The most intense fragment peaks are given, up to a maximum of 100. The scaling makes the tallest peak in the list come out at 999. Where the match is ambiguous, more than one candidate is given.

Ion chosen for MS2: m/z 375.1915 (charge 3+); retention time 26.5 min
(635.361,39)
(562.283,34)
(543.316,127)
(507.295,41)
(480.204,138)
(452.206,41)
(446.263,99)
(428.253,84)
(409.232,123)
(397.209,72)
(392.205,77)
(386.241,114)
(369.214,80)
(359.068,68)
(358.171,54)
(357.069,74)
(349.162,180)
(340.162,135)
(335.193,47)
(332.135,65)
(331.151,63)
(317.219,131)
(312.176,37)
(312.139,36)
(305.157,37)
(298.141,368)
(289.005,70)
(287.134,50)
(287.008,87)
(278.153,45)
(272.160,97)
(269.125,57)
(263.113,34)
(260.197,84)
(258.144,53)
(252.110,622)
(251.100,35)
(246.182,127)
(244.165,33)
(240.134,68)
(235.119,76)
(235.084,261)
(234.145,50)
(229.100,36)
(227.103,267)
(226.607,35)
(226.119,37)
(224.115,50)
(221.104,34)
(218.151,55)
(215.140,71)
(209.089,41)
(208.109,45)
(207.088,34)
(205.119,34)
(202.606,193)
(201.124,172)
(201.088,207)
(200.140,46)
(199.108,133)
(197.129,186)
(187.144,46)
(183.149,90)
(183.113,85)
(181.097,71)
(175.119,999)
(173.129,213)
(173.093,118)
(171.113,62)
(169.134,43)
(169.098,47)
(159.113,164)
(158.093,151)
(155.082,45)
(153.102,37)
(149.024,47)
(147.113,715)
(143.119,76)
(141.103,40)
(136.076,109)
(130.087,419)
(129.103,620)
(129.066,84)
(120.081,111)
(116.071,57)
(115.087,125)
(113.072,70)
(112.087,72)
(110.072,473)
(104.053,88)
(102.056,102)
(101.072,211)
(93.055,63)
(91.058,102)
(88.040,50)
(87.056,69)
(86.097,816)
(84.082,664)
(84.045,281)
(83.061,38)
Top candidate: NHPMTPEAVK
Estimated probability: 0.99
Formula: C48H78N14O15S
Precursor mass error: +3.1 ppm
Share of listed intensity explained: 45%
Cleavages seen: 8 of 9
Source protein: Peroxisomal multifunctional enzyme type 2 (HSD17B4, P51659)
Measured neutral mass: 1122.553 Da
Residues the ladder does not order: N1-H2
Ions assigned: y_1 at 147.113, y_2 at 246.182, y_3 at 317.219, y_3^2 at 159.113, y_4 at 446.263, y_5 at 543.316, y_5^2 at 272.160, b_2 at 252.110, b_3 at 349.162, b_4 at 480.204, y_1-18 at 129.103, y_1-17 at 130.087, y_4-18 at 428.253, b_2-17 at 235.084, b_3-18 at 331.151, b_3-17 at 332.135, a_1 at 87.056, a_2 at 224.115, a_4 at 452.206, p^2 at 562.283, PEA internal at 298.141, PEAV internal at 397.209, imm. E-18 at 84.045, imm. K-17 at 84.082, imm. E at 102.056, imm. M at 104.053, imm. H at 110.072

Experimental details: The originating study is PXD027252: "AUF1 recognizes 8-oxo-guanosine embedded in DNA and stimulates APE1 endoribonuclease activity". Sample source (organism): Homo sapiens. Cleavage enzyme: trypsin. Fragment spectra were generated by HCD and measured on Q Exactive.